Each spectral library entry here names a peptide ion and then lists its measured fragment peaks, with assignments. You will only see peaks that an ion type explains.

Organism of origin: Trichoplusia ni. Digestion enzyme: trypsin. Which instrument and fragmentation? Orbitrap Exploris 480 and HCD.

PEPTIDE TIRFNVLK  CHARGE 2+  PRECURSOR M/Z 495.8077
129.103;0.387[y(1)-H2O] 130.087;0.406[y(1)-NH3] 147.114;0.544[y(1)] 187.145;0.173[a(2)] 215.140;0.028[b(2)] 242.188;0.043[y(2)-H2O] 260.199;0.201[y(2)] 308.166;0.024[b(5)-NH3²⁺]
316.681;0.114[b(5)²⁺] 357.702;0.026[b(6)-NH3²⁺] 366.215;0.038[b(6)²⁺] 371.243;0.043[b(3)] 518.314;0.023[b(4)] 604.361;0.036[a(5)] 615.329;0.027[b(5)-NH3] 620.381;0.022[y(5)]
632.356;0.717[b(5)] 703.430;0.755[a(6)] 714.401;0.025[b(6)-NH3] 731.425;1.000[b(6)] 759.458;0.060[y(6)-NH3] 776.485;0.047[y(6)] 816.515;0.330[a(7)] 844.509;0.376[b(7)]
Certainty: confident, 99%